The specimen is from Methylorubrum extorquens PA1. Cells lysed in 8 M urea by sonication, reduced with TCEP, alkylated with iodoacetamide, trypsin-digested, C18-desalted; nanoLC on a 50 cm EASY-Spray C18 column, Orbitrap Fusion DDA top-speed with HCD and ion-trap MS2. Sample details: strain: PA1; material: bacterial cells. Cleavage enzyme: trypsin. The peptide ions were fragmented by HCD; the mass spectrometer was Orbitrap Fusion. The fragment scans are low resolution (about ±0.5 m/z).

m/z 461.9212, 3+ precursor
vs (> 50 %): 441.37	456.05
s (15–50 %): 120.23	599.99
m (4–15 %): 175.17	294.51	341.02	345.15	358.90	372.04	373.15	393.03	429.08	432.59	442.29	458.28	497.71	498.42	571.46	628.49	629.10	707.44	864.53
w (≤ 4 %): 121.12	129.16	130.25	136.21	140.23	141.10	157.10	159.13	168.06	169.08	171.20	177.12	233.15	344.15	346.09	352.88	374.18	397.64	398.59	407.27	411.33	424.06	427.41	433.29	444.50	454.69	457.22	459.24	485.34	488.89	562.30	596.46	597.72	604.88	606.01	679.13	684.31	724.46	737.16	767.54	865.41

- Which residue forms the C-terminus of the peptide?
  Arginine, i.e. R.

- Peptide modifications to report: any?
  No modification to report.

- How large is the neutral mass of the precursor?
  That works out to 1382.742 Da: (m/z − 1.00728) × 3.

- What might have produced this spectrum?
  QGGFIPGIRPGER [99%]

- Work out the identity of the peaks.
  120.23 [imm. F]; 168.06 [b2-H2O]; 175.17 [y1]; 294.51 [y8^3]; 344.15 [y3-NH3]; 373.15 [b4-NH3]; 374.18 [b4-NH3 13C]; 393.03 [y7^2]; 432.59 [y8-H2O^2 or y8-NH3^2]; 441.37 [y8^2]; 456.05 [prec-H2O^3]; 458.28 [y4]; 459.24 [y4 13C]; 485.34 [b5-H2O]; 497.71 [y9^2]; 571.46 [y10^2]; 599.99 [y11^2]; 628.49 [y12^2]

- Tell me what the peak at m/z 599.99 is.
  The peak at m/z 599.99 is the ion y11^2, which here means the last 11 residues (GFIPGIRPGER), charge 2+.